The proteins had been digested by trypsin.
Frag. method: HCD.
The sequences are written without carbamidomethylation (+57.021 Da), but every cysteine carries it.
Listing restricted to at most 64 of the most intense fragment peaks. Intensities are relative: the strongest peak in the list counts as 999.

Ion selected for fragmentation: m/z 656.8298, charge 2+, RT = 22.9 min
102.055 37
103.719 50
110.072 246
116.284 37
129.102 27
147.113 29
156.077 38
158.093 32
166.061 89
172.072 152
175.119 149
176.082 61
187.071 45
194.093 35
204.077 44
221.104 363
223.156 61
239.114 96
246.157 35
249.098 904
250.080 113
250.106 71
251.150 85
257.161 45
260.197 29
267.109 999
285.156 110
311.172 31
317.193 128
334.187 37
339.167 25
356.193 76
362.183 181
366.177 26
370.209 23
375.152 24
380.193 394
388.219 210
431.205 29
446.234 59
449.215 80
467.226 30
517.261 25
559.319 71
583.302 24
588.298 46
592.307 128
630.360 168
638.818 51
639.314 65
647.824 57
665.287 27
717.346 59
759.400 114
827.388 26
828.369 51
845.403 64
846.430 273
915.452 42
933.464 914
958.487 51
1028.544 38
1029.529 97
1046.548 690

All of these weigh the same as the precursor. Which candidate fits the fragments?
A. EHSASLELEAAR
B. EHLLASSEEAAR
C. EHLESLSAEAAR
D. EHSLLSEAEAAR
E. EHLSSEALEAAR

E, i.e. EHLSSEALEAAR.

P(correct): 99%
Fragment annotation: 267.109 = b2; 933.464 = y9; 249.098 = b2-H2O; 1046.548 = y10; 380.193 = b3; 846.430 = y8; 110.072 = imm H; 362.183 = b3-H2O; 630.360 = y6; 175.119 = y1; 317.193 = y3; 592.307 = y11++; 759.400 = y7; 1029.529 = y10-NH3; 239.114 = a2; 251.150 = internal-HL; 449.215 = b4-H2O; 559.319 = y5; 223.156 = internal-HL-CO; 446.234 = y4; 647.824 = precursor-H2O++; 915.452 = y9-H2O; 1028.544 = y10-H2O; 102.055 = a1; 246.157 = y2; 158.093 = y1-NH3; 467.226 = b4; 665.287 = b6-H2O; 375.152 = internal-SSEA; 583.302 = y11-H2O++